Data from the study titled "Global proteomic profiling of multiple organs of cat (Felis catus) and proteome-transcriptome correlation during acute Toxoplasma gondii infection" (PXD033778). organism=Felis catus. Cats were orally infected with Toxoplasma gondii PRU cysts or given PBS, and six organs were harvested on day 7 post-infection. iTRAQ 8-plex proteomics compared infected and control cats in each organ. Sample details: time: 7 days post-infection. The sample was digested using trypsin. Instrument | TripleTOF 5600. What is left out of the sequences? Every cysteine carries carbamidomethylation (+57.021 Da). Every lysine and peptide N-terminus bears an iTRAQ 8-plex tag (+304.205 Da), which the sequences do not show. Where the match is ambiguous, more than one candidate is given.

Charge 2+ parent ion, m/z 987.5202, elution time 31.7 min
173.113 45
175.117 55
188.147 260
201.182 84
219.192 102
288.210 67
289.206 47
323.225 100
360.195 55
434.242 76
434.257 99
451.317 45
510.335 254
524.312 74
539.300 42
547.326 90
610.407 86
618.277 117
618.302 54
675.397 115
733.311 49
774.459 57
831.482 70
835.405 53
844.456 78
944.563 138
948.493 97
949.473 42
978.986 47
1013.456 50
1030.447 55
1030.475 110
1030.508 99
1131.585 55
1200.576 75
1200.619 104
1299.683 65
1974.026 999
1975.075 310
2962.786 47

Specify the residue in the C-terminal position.
R = arginine.

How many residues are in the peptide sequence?
15 residues long.

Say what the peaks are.
175.117 [y_1 +R] | 360.195 [y_3 +GQ] | 618.277 [y_5 +EE] | 733.311 [y_6 +D] | 1030.475 [y_9 +PVT] | 1200.576 [y_11 +GI] | 434.257 [b_1 +E] | 547.326 [b_2 +L] | 675.397 [b_3 +Q] | 774.459 [b_4 +V] | 831.482 [b_5 +G] | 944.563 [b_6 +I] | 1013.456 [y_9-NH3] | 978.986 [parent-NH3++] | 1974.026 [parent]

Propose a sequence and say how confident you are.
ELQVGIPVTDEEGQR [0.99]

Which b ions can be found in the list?
b1, b2, b3, b4, b5 and b6.

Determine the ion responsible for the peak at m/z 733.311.
Peak at m/z 733.311, assigned y_6: the last 6 residues (DEEGQR), charge 1+.

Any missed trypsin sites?
No missed cleavages.

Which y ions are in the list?
y1, y3, y5, y6, y9 and y11.